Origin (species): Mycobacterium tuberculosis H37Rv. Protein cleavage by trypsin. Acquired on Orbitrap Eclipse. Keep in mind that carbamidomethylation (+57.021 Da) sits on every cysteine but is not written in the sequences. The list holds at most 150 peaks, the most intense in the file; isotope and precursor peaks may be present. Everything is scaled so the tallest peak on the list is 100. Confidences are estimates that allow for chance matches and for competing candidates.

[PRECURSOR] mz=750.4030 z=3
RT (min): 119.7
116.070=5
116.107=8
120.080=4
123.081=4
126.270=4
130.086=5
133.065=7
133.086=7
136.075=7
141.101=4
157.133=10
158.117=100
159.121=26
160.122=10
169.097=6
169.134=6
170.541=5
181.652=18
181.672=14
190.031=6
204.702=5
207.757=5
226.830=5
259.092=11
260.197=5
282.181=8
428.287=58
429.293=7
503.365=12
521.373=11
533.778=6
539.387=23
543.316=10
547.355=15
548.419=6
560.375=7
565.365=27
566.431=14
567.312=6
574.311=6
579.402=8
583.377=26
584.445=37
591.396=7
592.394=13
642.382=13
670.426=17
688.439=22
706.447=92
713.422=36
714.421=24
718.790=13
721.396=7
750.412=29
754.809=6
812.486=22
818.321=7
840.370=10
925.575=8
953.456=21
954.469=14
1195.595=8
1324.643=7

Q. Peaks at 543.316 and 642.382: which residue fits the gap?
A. The observed gap, 99.066, agrees with the residue mass of valine (V), 99.068.

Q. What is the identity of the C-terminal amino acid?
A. K, that is, lysine.

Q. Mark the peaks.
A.
260.197 → y2 +IK
428.287 → y4 +PA
543.316 → y5 +D
642.382 → y6 +V
713.422 → y7 +A
812.486 → y8 +V
925.575 → y9 +L
840.370 → b8
953.456 → b9 +L
1195.595 → b11 +IE
1324.643 → b12 +E
130.086 → y1-NH3
282.181 → internal PAI
429.293 → y4+i
714.421 → y7+i

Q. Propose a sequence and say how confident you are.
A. LQDGPDVDLIEELVAVDPAIK
Chance of being right: 99%

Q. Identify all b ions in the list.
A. b8, b9, b11 and b12.

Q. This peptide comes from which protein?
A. Aspartate aminotransferase (Rv3722c, O69689), residues 159 to 179.

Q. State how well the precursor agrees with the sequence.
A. Expected m/z 750.4019; deviation +1.5 ppm.

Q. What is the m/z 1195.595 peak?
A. The signal at m/z 1195.595 corresponds to b11, namely the first 11 residues (LQDGPDVDLIE), charge 1+.